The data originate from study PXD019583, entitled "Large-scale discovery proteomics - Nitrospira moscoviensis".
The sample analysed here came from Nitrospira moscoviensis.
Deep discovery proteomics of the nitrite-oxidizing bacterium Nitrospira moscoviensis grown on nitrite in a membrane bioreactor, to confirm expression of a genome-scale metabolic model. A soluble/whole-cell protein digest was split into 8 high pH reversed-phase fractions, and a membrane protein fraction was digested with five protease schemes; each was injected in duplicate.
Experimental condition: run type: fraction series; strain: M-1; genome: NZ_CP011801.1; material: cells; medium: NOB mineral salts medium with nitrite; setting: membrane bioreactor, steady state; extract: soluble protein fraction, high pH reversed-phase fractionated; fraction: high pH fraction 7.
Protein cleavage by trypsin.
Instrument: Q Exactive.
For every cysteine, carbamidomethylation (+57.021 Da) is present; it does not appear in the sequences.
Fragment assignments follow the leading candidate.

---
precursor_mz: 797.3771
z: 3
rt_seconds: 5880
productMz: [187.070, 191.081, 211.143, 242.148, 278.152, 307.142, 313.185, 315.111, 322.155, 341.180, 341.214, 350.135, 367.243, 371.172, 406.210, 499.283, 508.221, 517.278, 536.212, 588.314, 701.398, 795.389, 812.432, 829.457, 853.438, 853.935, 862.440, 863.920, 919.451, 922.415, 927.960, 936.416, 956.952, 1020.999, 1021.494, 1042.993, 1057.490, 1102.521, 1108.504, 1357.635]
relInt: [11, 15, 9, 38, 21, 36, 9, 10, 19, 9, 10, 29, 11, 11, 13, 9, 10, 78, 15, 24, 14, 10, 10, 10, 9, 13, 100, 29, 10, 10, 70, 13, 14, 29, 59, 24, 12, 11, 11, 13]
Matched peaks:
187.070  b2+
211.143  int(PL)
242.148  int(GAL)
278.152  y2+
350.135  b3+
367.243  int(PLR)
406.210  y4+
536.212  b4+
853.438  y16-H2O++
853.935  y16-NH3++
862.440  y16++
919.451  y17-NH3++
927.960  y17++
936.416  b16++
1020.999  y18++
1021.494  y18++ iso1
1102.521  y19++
1357.635  y13+
Match: ADYWMPLRPESDGALFLGAMK plus a sodium ion in place of a proton (+21.982 Da), site not determined
Probability: 40%
Precursor neutral mass: 2389.109 Da